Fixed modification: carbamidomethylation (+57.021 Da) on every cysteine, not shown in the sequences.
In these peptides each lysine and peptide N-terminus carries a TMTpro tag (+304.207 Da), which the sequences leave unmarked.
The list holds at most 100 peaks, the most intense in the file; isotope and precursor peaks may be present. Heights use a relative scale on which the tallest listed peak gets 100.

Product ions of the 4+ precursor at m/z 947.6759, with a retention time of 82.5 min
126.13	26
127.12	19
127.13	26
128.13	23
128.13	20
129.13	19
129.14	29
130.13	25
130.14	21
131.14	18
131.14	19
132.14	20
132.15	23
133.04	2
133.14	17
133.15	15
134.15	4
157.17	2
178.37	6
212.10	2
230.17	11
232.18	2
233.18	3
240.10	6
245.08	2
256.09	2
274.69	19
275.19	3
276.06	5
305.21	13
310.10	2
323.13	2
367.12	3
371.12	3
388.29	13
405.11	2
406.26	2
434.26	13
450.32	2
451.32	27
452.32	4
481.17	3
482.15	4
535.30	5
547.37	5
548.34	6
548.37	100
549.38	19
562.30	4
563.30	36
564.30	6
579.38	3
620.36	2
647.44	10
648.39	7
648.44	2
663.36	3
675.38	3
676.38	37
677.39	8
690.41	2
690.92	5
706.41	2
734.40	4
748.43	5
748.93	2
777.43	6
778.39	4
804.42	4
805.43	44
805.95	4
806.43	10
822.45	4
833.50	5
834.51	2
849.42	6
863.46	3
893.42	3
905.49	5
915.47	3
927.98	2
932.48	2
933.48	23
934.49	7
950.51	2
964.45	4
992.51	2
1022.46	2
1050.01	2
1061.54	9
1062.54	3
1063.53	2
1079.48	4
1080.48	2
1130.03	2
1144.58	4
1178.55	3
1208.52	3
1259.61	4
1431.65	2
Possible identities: {"EELEQQT[Phospho]DGDCDEEDDDKDGEVPK": 0.99}
Modified residues: phosphorylation on T7
Elemental formula: C133[13C]21H243N32[15N]6O67PS
Theoretical neutral mass: 3786.6761 Da
Share of listed intensity explained: 87%
Bond coverage: 18 of 23
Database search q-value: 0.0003
Source protein: Translocation protein SEC62 (Sec62, Q8BU14)
Species: Mus musculus
Precursor neutral mass: 3786.674 Da
Order not fixed by the main ion series: T7-D10, K18-D19, G20-E21
Labelled peaks:
451.32	y1
548.37	y2
274.69	y2++
647.44	y3
833.50	y5
690.92	y7++
748.43	y8++
805.95	y9++
863.46	y10++
927.98	y11++
992.51	y12++
1050.01	y13++
1130.03	y14++
434.26	b1
563.30	b2
676.38	b3
805.43	b4
933.48	b5
1061.54	b6
1178.55	y15-H2O++
915.47	b5-H2O
1144.58	b7-H3PO4
1259.61	b8-H3PO4
1431.65	b10-H3PO4
406.26	a1
535.30	a2
648.39	a3
777.43	a4
905.49	a5
245.08	int(DE)
276.06	int(DC)
405.11	int(CDE)
548.34	int(DK)
663.36	int(DDK)
734.40	int(KDGE)
778.39	int(DDDK)
133.04	imm C(cam)
305.21	cleaved tag
126.13	tag reporter
127.12	tag reporter
127.13	tag reporter
128.13	tag reporter
128.13	tag reporter
129.13	tag reporter
129.14	tag reporter
130.13	tag reporter
130.14	tag reporter
131.14	tag reporter
131.14	tag reporter
132.14	tag reporter
132.15	tag reporter
133.14	tag reporter
133.15	tag reporter
134.15	tag reporter
275.19	y2++ isotope
452.32	y1 isotope
549.38	y2 isotope
564.30	b2 isotope
648.44	y3 isotope
677.39	b3 isotope
748.93	y8++ isotope
806.43	b4 isotope
834.51	y5 isotope
934.49	b5 isotope
1062.54	b6 isotope

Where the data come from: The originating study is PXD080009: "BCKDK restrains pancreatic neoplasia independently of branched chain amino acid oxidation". The material is from Mus musculus. Sample details: material: pancreas tissue; extract: phosphopeptide enrichment (Fe-NTA). Peptides were generated by digestion with trypsin. Spectra were acquired by HCD fragmentation; the instrument was Orbitrap Fusion Lumos.